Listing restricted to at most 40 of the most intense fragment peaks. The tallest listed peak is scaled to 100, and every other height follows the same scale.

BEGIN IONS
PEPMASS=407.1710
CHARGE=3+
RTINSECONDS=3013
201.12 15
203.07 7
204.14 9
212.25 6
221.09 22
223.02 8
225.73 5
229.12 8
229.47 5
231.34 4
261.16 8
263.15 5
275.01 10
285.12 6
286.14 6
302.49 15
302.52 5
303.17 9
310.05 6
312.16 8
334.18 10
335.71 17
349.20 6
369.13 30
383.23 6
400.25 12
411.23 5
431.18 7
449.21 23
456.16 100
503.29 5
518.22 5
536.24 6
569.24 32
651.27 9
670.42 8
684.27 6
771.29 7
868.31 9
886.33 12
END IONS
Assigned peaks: y2 at 369.13 | y3 at 456.16 | y4 at 569.24 | y4²⁺ at 285.12 | y5 at 684.27 | y6 at 771.29 | y7 at 886.33 | b2 at 221.09 | b3 at 334.18 | b4 at 449.21 | b5 at 536.24 | b6 at 651.27 | y7-H2O at 868.31 | b5-H2O at 518.22 | internal-LS at 201.12 | internal-DS at 203.07 | internal-LD at 229.12 | internal-GLD at 286.14 | internal-SC[+119.0041] at 310.05 | internal-LDSD at 431.18
Proposed sequence: YGLDSDLSC[+119.0041]K (confidence 90%)
Molecular formula: C49H78N12O20S2
Monoisotopic mass: 1218.4897 Da
Mass error: +1.2 ppm
Intensity explained: 68%
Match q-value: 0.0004
Protein: Pigment epithelium-derived factor (SERPINF1, P36955)
Protein positions: 253-262
Species: Homo sapiens
Measured neutral mass: 1218.491 Da
Residues whose order the peaks leave open: Y1-G2, C9-K10

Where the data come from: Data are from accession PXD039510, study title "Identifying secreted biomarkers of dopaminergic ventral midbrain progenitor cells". Sample source (organism): Homo sapiens. Sample conditions: method: label-free LC-MS/MS, Q Exactive HF-X. Protein cleavage by trypsin. Fragmentation by HCD.